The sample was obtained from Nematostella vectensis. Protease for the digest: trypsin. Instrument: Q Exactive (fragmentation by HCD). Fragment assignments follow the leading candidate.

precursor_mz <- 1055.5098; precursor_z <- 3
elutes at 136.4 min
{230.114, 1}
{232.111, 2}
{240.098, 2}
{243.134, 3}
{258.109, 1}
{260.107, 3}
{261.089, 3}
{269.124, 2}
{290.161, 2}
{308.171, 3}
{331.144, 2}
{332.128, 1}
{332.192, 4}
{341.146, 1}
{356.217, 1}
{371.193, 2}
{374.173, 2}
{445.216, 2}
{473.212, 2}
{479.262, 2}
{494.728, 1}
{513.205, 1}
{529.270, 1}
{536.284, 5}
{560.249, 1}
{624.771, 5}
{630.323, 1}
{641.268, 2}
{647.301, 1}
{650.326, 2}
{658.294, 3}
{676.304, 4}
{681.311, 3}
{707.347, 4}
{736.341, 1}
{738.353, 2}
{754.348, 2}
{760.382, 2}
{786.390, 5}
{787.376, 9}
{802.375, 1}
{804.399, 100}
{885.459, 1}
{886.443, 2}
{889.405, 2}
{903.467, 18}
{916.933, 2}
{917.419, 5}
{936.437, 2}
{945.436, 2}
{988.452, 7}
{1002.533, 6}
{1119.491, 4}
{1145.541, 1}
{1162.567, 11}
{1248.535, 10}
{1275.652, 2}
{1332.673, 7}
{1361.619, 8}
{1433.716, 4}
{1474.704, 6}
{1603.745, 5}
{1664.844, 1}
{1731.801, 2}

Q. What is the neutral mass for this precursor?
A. It comes to 3163.508 Da, via (m/z − 1.00728) × 3.

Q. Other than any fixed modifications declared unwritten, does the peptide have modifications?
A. Yes. Mods: carbamidomethylation on C19.

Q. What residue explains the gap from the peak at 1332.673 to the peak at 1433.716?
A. For a gap of 101.043, the match is threonine (T), with residue mass 101.048.

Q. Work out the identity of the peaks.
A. 332.192: y3; 479.262: y4; 536.284: y5; 650.326: y6; 707.347: y7; 804.399: y8; 903.467: y9; 1002.533: y10; 1162.567: y11; 1275.652: y12; 1332.673: y13; 1433.716: y14; 308.171: b3; 754.348: b7; 917.419: b8; 988.452: b9; 494.728: b9++; 1119.491: b10; 560.249: b10++; 1248.535: b11; 624.771: b11++; 1361.619: b12; 681.311: b12++; 1474.704: b13; 1603.745: b14; 802.375: b14++; 1731.801: b15; 916.933: b16++; 945.436: b17++; 787.376: y8-NH3; 886.443: y9-NH3; 1145.541: y11-NH3; 290.161: b3-H2O; 736.341: b7-H2O; 936.437: b17-H2O++; 230.114: internal QT; 232.111: internal C[+57.0215]V-CO; 240.098: internal EQ-H2O; 243.134: internal EL; 258.109: internal EQ; 260.107: internal C[+57.0215]V; 261.089: internal ME; 269.124: internal PGN; 331.144: internal GLC[+57.0215]; 332.128: internal AME; 356.217: internal ELL; 371.193: internal LEQ; 374.173: internal MEL; 473.212: internal PGNGF

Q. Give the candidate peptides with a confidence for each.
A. GLHPDSFYAMELLEQTGLC[+57.0215]VVPGNGFGQK
Estimated confidence: 0.99

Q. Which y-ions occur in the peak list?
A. y3, y4, y5, y6, y7, y8, y9, y10, y11, y12, y13 and y14.

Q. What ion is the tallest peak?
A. That's y8 at m/z 804.399, in other words the last 8 residues (PGNGFGQK), charge 1+.

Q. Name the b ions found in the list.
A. b3, b7, b8, b9, b10, b11, b12, b13, b14, b15, b16 and b17.

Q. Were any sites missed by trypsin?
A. No missed cleavages.